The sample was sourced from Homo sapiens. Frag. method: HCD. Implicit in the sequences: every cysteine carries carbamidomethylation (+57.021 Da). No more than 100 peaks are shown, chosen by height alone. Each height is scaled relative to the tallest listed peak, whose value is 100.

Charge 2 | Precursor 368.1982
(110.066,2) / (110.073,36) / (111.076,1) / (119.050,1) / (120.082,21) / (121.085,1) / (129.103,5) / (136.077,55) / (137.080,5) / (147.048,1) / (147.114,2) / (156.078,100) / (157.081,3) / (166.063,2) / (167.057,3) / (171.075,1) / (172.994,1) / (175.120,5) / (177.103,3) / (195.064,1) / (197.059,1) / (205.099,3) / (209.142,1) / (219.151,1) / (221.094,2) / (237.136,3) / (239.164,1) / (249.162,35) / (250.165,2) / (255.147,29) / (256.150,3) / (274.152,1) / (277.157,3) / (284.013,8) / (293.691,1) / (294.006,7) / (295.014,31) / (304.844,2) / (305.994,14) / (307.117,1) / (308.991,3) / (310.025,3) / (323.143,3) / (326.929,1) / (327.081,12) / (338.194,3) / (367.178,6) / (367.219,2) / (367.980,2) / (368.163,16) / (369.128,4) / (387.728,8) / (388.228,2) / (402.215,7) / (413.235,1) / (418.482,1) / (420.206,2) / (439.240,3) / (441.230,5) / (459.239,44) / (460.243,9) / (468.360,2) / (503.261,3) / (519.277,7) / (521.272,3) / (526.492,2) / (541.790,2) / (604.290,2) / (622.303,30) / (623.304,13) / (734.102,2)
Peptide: IYGFVH
Probability correct: 0.98
Modifications: none
Chemical formula: C37H50N8O8
Mass error: +9.1 ppm
Taxon: Homo sapiens
Order not shown by the fragments: none
Peak annotations: 156.078 is y1; 136.077 is Imm-Y; 459.239 is y4; 110.073 is Imm-H; 249.162 is a2; 622.303 is y5; 255.147 is y2; 120.082 is Imm-F; 368.163 is int(YGF); 623.304 is y5 isotope; 460.243 is y4 isotope; 402.215 is y3; 441.230 is y4-H2O; 137.080 is Imm-Y isotope; 205.099 is int(GF); 256.150 is y2 isotope; 237.136 is y2-H2O; 157.081 is y1 isotope; 277.157 is b2; 177.103 is int(GF-CO); 250.165 is a2 isotope; 221.094 is int(YG); 111.076 is Imm-H isotope; 121.085 is Imm-F isotope